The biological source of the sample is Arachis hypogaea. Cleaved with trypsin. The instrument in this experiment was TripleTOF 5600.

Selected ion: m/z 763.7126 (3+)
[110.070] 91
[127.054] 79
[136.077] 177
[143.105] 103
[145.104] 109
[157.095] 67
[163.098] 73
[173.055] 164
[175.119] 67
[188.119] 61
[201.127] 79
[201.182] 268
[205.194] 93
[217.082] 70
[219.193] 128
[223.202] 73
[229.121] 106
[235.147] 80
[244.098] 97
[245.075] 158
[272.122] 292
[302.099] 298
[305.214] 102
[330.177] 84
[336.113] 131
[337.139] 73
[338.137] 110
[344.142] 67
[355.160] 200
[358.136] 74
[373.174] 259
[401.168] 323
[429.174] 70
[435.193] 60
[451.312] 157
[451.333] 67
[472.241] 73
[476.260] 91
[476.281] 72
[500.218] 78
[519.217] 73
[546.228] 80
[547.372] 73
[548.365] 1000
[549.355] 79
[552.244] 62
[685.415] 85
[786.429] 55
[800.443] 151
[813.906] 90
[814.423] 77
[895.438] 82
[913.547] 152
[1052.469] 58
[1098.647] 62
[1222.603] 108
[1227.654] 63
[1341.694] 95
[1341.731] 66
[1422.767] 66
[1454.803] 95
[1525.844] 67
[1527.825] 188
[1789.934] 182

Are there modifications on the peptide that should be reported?
Yes - an iTRAQ 8-plex tag on K18.

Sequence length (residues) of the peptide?
18 amino acid residues.

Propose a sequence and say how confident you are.
VGDEVYGDINENALDHPK[iTRAQ8plex] - near certain, 99%

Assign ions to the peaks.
[(110.070, "imm(H)"), (136.077, "imm(Y)"), (157.095, "b2"), (272.122, "b3"), (302.099, "internal GDE"), (344.142, "internal DEV"), (358.136, "internal NEN"), (401.168, "b4"), (451.312, "y1"), (548.365, "y2"), (685.415, "y3"), (800.443, "y4"), (813.906, "y12++"), (895.438, "y13++"), (913.547, "y5"), (1227.654, "y8"), (1341.694, "y9"), (1454.803, "y10"), (1789.934, "y13")]